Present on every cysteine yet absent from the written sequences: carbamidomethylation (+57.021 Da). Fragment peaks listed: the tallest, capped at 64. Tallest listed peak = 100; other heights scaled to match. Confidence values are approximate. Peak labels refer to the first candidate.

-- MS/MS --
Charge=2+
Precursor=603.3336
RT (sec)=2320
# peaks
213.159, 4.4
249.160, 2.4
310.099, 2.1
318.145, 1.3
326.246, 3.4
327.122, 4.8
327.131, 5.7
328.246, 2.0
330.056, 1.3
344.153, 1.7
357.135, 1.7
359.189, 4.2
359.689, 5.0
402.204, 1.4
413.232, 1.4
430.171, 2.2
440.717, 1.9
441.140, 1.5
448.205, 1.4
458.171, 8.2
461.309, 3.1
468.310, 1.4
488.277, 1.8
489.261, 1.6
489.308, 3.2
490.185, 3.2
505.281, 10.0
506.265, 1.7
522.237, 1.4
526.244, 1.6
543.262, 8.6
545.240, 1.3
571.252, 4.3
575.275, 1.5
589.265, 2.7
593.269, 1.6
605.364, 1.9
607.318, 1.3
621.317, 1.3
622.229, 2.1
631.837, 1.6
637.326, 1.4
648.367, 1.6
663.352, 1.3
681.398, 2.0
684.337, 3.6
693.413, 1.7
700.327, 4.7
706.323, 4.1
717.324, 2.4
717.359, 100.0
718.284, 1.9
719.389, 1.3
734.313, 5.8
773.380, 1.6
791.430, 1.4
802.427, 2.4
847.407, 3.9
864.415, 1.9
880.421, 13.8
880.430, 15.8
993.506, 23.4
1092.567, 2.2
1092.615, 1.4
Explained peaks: 717.359 is y6; 993.506 is y8; 880.421 is y7; 505.281 is y4; 458.171 is internal PDNM; 327.131 is internal PDN; 700.327 is y6-17; 213.159 is b2; 571.252 is internal PDNML; 359.189 is y6^2; 326.246 is b3; 489.308 is b4; 461.309 is a4; 1092.567 is y9; 440.717 is y7^2
Match: LVIYPDNMLK
Est. probability: 99%
Molecular formula: C56H92N12O15S
Monoisotopic mass: 1204.6526 Da
Precursor mass error: +0.1 ppm
Explained intensity: 61%
Cleavages seen: 5 of 9
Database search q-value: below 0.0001
Protein: Adenylosuccinate lyase (purB, Q57DQ7)
Protein's organism: Brucella abortus
Residues whose order the peaks leave open: P5-D6, N7-K10

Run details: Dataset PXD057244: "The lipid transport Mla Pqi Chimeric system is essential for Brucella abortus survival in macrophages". The sample was prepared from Brucella abortus. Experimental condition: material: cell lysate; extract: Strep-tag affinity pull-down of MpcA (MagStrep XT beads). Digest: trypsin. Measured on timsTOF Pro.